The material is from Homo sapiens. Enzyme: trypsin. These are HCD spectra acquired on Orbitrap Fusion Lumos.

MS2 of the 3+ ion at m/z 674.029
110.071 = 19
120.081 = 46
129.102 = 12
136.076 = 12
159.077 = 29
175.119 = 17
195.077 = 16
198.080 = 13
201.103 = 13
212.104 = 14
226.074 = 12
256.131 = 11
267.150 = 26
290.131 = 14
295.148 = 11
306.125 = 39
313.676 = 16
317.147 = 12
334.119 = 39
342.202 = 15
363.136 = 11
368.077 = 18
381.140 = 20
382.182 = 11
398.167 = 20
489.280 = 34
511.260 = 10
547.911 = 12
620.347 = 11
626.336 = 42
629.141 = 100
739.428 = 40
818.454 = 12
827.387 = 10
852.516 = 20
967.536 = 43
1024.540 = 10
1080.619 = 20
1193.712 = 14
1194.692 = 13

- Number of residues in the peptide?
  The peptide has 18 residues.

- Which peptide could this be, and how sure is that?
  NPE[+57.0215]LSTQLIDIIHTAAAR
Assignment confidence: 85%
Other contenders: [+57.0215]-NPELSTQLIDIIHTAAAR [5%]
The peaks do not settle the modification site.

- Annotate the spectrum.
  110.071 is imm H; 175.119 is y1; 195.077 is b2-17; 212.104 is b2; 313.676 is y6^2; 317.147 is internal STQ; 342.202 is internal LID; 381.140 is b3-17; 398.167 is b3; 489.280 is y5; 511.260 is b4; 626.336 is y6; 739.428 is y7; 827.387 is b7; 852.516 is y8; 967.536 is y9; 1080.619 is y10; 1193.712 is y11

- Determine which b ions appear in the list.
  b2, b3, b4 and b7.